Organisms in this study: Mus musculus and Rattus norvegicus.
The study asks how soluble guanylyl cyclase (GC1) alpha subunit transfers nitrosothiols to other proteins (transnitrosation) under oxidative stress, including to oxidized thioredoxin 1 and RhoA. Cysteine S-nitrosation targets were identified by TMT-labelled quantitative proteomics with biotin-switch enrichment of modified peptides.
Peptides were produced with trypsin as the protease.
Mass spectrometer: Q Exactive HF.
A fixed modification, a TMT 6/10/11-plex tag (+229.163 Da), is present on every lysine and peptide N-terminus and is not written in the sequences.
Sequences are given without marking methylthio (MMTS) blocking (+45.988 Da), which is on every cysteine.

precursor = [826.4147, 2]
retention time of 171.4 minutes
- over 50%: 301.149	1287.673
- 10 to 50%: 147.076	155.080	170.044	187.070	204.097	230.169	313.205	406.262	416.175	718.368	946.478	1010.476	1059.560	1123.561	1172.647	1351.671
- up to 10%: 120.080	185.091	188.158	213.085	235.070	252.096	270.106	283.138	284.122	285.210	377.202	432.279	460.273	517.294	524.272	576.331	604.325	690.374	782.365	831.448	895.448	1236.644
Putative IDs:
- M[+15.9949]FGSNLDLLDPGQ (very likely)
Modified residues: oxidation on M1; Elemental formula: C69[13C]4H115N16[15N]O24S; Calculated mass: 1650.8126 Da; Bonds covered: 10 of 12; From protein: cAMP-dependent protein kinase type II-alpha regulatory subunit (Prkar2a, P12368); Protein positions: 389-401; Protein's organism: Rattus norvegicus; Measured neutral mass: 1650.815 Da; Stretches of unproven order: G3-N5
Peak identities:
imm(F): 120.08
y1: 147.08
int(PG): 155.08
int(DP-CO): 185.09
y2-NH3: 187.07
y2: 204.10
int(DP): 213.09
whole tag: 230.17
int(DPG): 270.11
y3-H2O: 283.14
y3-NH3: 284.12
y3: 301.15
b1: 377.20
y4: 416.18
b2-CH4SO: 460.27
b3-CH4SO: 517.29
b2: 524.27
b4-CH4SO: 604.33
b5-CH4SO: 718.37
b5: 782.37
b6-CH4SO: 831.45
b6: 895.45
b7-CH4SO: 946.48
b7: 1010.48
b8-CH4SO: 1059.56
b8: 1123.56
b9-CH4SO: 1172.65
b9: 1236.64
b10-CH4SO: 1287.67
b10: 1351.67